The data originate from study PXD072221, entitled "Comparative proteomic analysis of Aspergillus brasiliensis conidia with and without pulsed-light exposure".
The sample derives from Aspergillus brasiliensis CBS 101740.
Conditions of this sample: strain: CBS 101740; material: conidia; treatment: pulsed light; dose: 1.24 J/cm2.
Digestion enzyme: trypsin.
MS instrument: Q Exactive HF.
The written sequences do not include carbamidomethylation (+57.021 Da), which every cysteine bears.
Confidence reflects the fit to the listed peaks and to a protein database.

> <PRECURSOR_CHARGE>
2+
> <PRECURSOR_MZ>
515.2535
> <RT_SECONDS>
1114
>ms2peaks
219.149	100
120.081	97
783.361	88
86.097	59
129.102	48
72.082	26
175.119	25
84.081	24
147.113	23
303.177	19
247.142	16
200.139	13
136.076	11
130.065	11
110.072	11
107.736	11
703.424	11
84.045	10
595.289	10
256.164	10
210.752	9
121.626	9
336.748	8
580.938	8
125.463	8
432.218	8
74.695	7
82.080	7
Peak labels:
ion	m/z
y1 +R	175.119
y2 +Q	303.177
y3 +E	432.218
y4 +Y	595.289
y6 +ST	783.361
b2 +FV	247.142
a2	219.149
V immonium	72.082
E-H2O immonium	84.045
F immonium	120.081
Y immonium	136.076
ID: FVSTYEQR (prob. 0.99)
Mods: none | Elemental formula: C46H68N12O15 | Calculated monoisotopic mass: 1028.4927 Da | Matched intensity: 60% | Cleavages seen: 5 of 7 | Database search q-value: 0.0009 | Organism: Aspergillus brasiliensis | Neutral mass: 1028.492 Da